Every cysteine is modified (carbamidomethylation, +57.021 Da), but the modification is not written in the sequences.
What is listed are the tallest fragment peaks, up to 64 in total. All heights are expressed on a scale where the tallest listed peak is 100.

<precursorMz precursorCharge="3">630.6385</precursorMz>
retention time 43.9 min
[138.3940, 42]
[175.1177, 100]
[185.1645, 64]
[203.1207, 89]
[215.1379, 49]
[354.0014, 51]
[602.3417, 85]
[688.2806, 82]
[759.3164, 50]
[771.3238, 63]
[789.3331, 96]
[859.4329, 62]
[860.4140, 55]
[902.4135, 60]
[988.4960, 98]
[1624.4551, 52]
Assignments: y1 at 175.1177 | internal TI at 215.1379 | y5 at 602.3417 | b6 at 688.2806 | b7-H2O at 771.3238 | b7 at 789.3331 | y7 at 859.4329 | b8 at 902.4135 | y8 at 988.4960
Rank 1: RGETDETIEEQGWLAR
Estimated probability: 0.90
From protein: Vacuolar protein sorting-associated protein 35 (ASPBRDRAFT_43283, A0A1L9UJU0)
Residues: 548-563
Protein's organism: Aspergillus brasiliensis
Order not fixed by the main ion series: R1-E6, E10-Q11, G12-A15

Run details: The sample was taken from Aspergillus brasiliensis CBS 101740. Conditions of this sample: strain: CBS 101740; material: conidia; treatment: untreated control; dose: 0 J/cm2. Proteolytic enzyme: trypsin. The instrument used was Q Exactive HF.